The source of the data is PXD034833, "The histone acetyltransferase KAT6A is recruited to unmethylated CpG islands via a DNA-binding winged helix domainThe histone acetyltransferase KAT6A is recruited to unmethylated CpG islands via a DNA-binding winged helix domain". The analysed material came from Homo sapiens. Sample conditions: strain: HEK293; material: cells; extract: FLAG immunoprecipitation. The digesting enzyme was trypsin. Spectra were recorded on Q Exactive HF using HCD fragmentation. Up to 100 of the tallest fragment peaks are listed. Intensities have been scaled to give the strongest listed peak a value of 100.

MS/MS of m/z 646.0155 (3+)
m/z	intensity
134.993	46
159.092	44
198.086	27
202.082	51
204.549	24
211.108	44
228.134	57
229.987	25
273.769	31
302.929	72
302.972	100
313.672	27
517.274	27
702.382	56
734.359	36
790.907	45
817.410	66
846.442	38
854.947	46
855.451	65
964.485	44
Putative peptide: VQKLLQDFFN[+0.9840]GRDLNK (0.90)
Modifications: deamidation on N10
Calculated monoisotopic mass: 1935.0214 Da
Bonds covered: 6 of 15
From protein: Heat shock 70 kDa protein 1A (HSPA1A, P0DMV8)
Neutral mass: 1935.025 Da
Fragment assignments: 817.41 y7; 855.45 y14^2 iso1; 228.13 b2; 702.38 y6; 854.95 y14^2; 790.91 y13^2; 964.49 y8; 211.11 b2-17; 846.44 y14-17^2; 734.36 y12^2